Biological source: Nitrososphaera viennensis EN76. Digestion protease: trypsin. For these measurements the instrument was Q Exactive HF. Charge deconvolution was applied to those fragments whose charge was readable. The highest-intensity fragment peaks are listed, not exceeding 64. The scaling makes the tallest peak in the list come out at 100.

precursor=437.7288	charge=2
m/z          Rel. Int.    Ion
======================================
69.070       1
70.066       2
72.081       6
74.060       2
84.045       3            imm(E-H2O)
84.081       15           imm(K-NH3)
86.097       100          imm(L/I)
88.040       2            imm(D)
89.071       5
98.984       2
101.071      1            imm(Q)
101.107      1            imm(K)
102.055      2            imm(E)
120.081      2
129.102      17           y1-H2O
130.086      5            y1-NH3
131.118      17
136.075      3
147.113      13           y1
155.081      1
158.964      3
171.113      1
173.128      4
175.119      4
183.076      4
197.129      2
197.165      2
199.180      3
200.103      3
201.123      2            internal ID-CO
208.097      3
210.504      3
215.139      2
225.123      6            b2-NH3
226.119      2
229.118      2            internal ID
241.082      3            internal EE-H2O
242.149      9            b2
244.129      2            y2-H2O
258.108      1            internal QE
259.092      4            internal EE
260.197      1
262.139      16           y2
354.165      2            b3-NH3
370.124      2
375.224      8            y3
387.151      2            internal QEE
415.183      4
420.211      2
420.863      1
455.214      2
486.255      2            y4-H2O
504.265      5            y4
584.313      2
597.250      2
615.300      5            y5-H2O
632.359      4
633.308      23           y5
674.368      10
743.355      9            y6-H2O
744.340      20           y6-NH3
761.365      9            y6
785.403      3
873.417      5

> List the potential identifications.
LQEEIDK [secure]

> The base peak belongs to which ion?
You are looking at imm(L/I) at m/z 86.097, which corresponds to the immonium ion of leucine or isoleucine.

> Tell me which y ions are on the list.
y1, y2, y3, y4, y5 and y6.

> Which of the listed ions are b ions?
b2.

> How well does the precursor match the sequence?
Calc. m/z 437.7295, error -1.5 ppm.